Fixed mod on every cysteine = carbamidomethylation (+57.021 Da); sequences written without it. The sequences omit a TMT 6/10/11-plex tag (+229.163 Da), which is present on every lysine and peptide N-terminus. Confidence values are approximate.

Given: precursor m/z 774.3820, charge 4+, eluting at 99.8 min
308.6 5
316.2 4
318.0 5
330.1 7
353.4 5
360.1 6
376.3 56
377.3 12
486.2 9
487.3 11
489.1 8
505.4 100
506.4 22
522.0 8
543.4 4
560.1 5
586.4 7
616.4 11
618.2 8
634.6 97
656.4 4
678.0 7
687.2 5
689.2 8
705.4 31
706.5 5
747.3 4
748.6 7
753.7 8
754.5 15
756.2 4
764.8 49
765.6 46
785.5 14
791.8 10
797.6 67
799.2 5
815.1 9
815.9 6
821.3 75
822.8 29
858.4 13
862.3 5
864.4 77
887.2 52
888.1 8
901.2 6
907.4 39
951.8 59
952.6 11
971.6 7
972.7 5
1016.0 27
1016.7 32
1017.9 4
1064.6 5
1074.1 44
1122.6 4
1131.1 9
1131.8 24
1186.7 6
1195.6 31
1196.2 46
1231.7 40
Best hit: LAELEGEAEKDEEEDDEAEEK, near certain
Share of listed intensity explained: 45%; Bonds covered: 14 of 20; From protein: peptidylprolyl isomerase (PAPYR_4128, A0ABQ8USL5); Location: 374-394; Residues whose order the peaks leave open: L1-E3, G6-E7, E9-D11
Fragment annotation: y2 505.4 | y3 634.6 | b13++ 951.8 | y1 376.3 | b12++ 887.2 | y4 705.4 | b17++ 1195.6 | b11++ 822.8 | b14++ 1016.0 | y2 isotope 506.4 | b5 785.5 | y1 isotope 377.3 | y2-H2O 487.3 | y3-H2O 616.4 | b16++ 1131.1 | b8++ 522.0 | b7 971.6 | b17-H2O++ 1186.7 | y4 isotope 706.5 | y4++ 353.4 | b7 isotope 972.7 | b3 543.4 | b4 656.4

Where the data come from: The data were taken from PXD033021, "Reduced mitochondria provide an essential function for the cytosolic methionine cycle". The biological source of the sample is Paratrimastix pyriformis. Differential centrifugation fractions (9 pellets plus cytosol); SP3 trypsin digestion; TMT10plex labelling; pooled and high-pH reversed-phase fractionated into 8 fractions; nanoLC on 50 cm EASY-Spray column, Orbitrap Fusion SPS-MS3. Experimental condition: material: cells; tmt channels: differential centrifugation subcellular fractions (LOPIT). Protein digestion was performed with trypsin. Measured on Orbitrap Fusion (CID). Fragment m/z values are accurate only to about 0.5.